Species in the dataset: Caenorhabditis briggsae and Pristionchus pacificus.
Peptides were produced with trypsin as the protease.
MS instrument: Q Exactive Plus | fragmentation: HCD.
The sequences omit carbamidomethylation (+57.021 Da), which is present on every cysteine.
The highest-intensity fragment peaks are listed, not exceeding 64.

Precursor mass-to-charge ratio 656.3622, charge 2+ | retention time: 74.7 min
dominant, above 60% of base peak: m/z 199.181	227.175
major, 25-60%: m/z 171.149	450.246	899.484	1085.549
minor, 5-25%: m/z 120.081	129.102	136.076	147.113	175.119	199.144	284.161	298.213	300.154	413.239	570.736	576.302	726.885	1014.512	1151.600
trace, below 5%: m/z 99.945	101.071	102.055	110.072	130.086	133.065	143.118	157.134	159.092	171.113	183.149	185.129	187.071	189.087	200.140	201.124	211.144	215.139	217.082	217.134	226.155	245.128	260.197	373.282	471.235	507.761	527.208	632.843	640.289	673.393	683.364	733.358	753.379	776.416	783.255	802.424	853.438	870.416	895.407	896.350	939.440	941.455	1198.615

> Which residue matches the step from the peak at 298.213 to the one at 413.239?
Observed difference: 115.026. Matching residue: aspartate (D). Residue mass: 115.027.

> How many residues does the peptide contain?
12 residues in total.

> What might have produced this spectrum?
LLADPENADLIK [confident, 99%]

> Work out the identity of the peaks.
102.055 = immonium E; 129.102 = y1-H2O; 130.086 = y1-NH3; 147.113 = y1; 157.134 = internal-LA-CO; 185.129 = internal-LA; 187.071 = internal-AD; 199.181 = a2; 227.175 = b2; 260.197 = y2; 298.213 = b3; 300.154 = internal-LAD; 373.282 = y3; 413.239 = b4; 450.246 = y8²⁺; 507.761 = y9²⁺; 527.208 = internal-PENAD; 673.393 = y6; 753.379 = b7; 802.424 = y7; 899.484 = y8; 939.440 = b9; 1014.512 = y9; 1085.549 = y10

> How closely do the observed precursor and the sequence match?
The mass error is +1.3 ppm, as the calculated m/z is 656.3614.

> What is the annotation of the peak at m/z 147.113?
That's y1 at m/z 147.113, in other words the last residue (K), charge 1+.

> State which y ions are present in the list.
y1, y2, y3, y6, y7, y8, y9 and y10.